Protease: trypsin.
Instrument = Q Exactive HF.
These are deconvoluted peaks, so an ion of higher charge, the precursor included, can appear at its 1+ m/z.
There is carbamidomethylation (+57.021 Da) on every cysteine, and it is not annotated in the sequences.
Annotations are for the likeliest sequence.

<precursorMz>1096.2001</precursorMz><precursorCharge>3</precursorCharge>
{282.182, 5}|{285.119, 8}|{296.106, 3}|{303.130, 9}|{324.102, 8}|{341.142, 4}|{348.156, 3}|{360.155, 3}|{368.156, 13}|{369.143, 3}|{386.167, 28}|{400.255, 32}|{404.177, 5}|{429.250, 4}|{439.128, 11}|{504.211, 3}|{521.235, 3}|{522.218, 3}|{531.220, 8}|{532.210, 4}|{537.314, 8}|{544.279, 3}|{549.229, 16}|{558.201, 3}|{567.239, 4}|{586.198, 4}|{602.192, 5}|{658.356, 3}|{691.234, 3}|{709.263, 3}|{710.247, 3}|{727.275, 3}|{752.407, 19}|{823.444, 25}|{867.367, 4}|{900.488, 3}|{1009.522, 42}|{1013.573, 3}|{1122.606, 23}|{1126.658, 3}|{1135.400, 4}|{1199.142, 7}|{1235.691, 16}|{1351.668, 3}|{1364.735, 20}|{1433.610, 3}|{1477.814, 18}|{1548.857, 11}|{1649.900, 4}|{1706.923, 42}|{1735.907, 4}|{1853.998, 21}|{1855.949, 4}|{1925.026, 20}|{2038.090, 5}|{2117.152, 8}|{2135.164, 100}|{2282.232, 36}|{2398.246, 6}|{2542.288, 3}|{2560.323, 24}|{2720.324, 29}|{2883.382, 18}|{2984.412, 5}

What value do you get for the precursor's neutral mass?
The m/z less the proton mass (1.00728), all multiplied by 3, is 3285.578 Da.

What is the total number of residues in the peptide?
29 residues.

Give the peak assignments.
[(400.255, "y4+"), (537.314, "y5+"), (752.407, "y7+"), (823.444, "y8+"), (1009.522, "y9+"), (1122.606, "y10+"), (1235.691, "y11+"), (1364.735, "y12+"), (1477.814, "y13+"), (1548.857, "y14+"), (1649.900, "y15+"), (1706.923, "y16+"), (1853.998, "y17+"), (1925.026, "y18+"), (2038.090, "y19+"), (2135.164, "y20+"), (2282.232, "y21+"), (1199.142, "y22++"), (2560.323, "y23+"), (2720.324, "y24+"), (303.130, "b3+"), (404.177, "b4+"), (567.239, "b5+"), (727.275, "b6+"), (1433.610, "b12+"), (2984.412, "b26+"), (2117.152, "y20-H2O+"), (2542.288, "y23-H2O+"), (1351.668, "y24-H2O++"), (285.119, "b3-H2O+"), (386.167, "b4-H2O+"), (549.229, "b5-H2O+"), (709.263, "b6-H2O+"), (710.247, "b6-NH3+"), (1135.400, "b9-NH3+"), (282.182, "int. PLA"), (296.106, "int. YC-CO"), (324.102, "int. YC"), (360.155, "int. DFP"), (429.250, "int. FPLA"), (439.128, "int. CYD"), (586.198, "int. CYDF"), (602.192, "int. YCYD")]

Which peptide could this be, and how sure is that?
SNTTYCYDFPLAFGTALELLWASQHPGVK (99%)

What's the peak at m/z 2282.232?
The peak at m/z 2282.232 is y21+: the last 21 residues (FPLAFGTALELLWASQHPGVK), charge 1+.

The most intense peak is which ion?
Ion y20+ is the peak at m/z 2135.164: the last 20 residues (PLAFGTALELLWASQHPGVK), charge 1+.